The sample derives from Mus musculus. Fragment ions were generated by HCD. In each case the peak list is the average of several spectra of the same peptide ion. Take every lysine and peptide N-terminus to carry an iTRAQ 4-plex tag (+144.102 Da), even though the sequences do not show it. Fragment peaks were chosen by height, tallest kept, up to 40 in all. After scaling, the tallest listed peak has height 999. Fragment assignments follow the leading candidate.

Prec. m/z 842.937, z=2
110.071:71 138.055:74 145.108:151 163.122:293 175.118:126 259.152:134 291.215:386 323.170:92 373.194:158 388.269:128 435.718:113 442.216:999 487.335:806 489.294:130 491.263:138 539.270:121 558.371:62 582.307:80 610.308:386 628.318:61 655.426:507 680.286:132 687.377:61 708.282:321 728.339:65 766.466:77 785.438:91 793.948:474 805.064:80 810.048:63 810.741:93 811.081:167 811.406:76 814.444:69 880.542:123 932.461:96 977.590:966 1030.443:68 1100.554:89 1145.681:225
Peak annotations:
y1 291.215
y3 487.335
y4 558.371
y5 655.426
y7 880.542
y8 977.590
y8^2 489.294
y10 1145.681
b1 259.152
b2 373.194
b5 708.282
b8 1030.443
b3-H3PO4 442.216
b4-H3PO4 539.270
b5-H3PO4 610.308
b8-H3PO4 932.461
b10-H3PO4 1100.554
a5 680.286
p-H3PO4^2 793.948
internal PPQ 323.170
internal PAPPQ 491.263
intact tag 145.108
Candidate: NNS[Phospho]PAPPQPAPVK - confident
Mods: phosphorylation on S3; Chemical formula: C66[13C]6H118N19[15N]2O23P; Calculated monoisotopic mass: 1683.8589 Da; Cleavages seen: 9 of 12; Organism: Mus musculus